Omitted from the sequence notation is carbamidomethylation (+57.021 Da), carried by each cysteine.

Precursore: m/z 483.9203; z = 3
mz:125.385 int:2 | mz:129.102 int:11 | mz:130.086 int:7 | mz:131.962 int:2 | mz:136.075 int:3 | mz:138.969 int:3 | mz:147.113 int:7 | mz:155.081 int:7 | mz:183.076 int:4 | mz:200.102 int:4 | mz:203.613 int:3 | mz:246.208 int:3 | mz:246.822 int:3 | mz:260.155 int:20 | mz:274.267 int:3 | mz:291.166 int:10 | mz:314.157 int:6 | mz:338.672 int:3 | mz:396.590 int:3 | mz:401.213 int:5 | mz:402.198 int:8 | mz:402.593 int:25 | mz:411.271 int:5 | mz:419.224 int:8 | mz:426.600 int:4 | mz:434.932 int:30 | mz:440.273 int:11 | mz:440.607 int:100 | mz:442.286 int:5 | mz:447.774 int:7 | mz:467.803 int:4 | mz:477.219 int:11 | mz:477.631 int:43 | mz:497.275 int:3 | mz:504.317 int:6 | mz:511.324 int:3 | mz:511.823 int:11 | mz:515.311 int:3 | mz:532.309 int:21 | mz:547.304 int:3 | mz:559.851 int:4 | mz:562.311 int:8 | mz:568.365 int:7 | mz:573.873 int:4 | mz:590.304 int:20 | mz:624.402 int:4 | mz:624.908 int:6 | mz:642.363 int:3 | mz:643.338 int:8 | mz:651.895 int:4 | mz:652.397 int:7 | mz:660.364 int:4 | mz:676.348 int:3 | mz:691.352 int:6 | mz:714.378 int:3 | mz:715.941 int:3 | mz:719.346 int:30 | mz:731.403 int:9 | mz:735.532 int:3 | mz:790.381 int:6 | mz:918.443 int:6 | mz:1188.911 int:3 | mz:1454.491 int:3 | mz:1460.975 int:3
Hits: {"(carb)-GGRYLEAQIQGSK": "more likely than not, 80%"}
Observed mass: 1448.739 Da
Assigned peaks: 129.102 y(1)-H2O, 130.086 y(1)-NH3, 136.075 imm(Y), 147.113 y(1), 291.166 y(3), 314.157 b(3), 401.213 y(4)-H2O, 402.198 y(4)-NH3, 419.224 y(4), 477.219 b(4), 532.309 y(5), 562.311 a(5), 590.304 b(5), 643.338 y(6)-NH3, 660.364 y(6), 691.352 a(6), 714.378 y(7)-NH3, 719.346 b(6), 731.403 y(7), 790.381 b(7), 918.443 b(8)

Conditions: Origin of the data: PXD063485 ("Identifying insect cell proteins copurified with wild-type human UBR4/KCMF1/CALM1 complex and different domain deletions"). The biological source of the sample is Trichoplusia ni. Recorded for this sample: strain: High Five cells; material: purified recombinant human UBR4/KCMF1/CALM1 complex with copurified insect proteins; extract: HisTrap affinity and size-exclusion purification. Enzyme: trypsin. Setup: Orbitrap Exploris 480, HCD.